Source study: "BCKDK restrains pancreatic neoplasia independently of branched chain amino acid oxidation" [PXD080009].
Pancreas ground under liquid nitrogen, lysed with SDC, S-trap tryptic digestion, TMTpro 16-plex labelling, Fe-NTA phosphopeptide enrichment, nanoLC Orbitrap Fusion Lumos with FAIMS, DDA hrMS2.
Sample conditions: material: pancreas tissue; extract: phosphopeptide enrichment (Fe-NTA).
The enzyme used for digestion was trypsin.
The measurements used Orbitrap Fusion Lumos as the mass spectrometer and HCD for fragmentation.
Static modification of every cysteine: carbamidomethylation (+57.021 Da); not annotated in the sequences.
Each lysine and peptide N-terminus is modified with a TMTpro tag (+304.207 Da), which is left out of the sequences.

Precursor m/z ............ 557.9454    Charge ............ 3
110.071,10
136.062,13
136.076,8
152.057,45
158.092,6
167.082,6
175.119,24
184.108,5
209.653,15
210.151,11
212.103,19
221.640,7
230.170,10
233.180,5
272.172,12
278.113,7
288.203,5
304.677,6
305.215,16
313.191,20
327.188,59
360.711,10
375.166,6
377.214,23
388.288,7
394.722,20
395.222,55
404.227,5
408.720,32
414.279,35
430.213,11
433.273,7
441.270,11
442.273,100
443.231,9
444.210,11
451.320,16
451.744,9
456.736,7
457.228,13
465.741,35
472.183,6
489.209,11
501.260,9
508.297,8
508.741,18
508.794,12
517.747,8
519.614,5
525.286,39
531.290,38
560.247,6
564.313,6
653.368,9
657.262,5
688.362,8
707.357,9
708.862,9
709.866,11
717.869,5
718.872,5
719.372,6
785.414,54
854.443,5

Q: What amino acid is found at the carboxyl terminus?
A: Arginine, written R.

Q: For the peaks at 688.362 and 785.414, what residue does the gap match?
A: Gap: 97.052 | Match: proline (P) | Residue mass: 97.053

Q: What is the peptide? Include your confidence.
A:
1. GAMRS[+79.9663]PPVDTTR (confidence 0.99)

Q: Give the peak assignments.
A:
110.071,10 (?)
136.062,13 (?)
136.076,8 (?)
152.057,45 (?)
158.092,6 (y1-NH3)
167.082,6 (?)
175.119,24 (y1)
184.108,5 (?)
209.653,15 (?)
210.151,11 (?)
212.103,19 (?)
221.640,7 (?)
230.170,10 (?)
233.180,5 (?)
272.172,12 (?)
278.113,7 (?)
288.203,5 (?)
304.677,6 (?)
305.215,16 (tag ion)
313.191,20 (?)
327.188,59 (?)
360.711,10 (b4^2)
375.166,6 (?)
377.214,23 (y3)
388.288,7 (?)
394.722,20 (?)
395.222,55 (b5-H3PO4^2)
404.227,5 (?)
408.720,32 (?)
414.279,35 (?)
430.213,11 (?)
433.273,7 (b2)
441.270,11 (?)
442.273,100 (?)
443.231,9 (?)
444.210,11 (b5^2)
451.320,16 (?)
451.744,9 (?)
456.736,7 (?)
457.228,13 (?)
465.741,35 (?)
472.183,6 (?)
489.209,11 (?)
501.260,9 (?)
508.297,8 (?)
508.741,18 (?)
508.794,12 (?)
517.747,8 (?)
519.614,5 (?)
525.286,39 (precursor-H3PO4^3)
531.290,38 (?)
560.247,6 (?)
564.313,6 (b3)
653.368,9 (?)
657.262,5 (?)
688.362,8 (y6)
707.357,9 (?)
708.862,9 (?)
709.866,11 (?)
717.869,5 (?)
718.872,5 (?)
719.372,6 (?)
785.414,54 (y7)
854.443,5 (y8-H3PO4)

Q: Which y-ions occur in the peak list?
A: y1, y3, y6 and y7.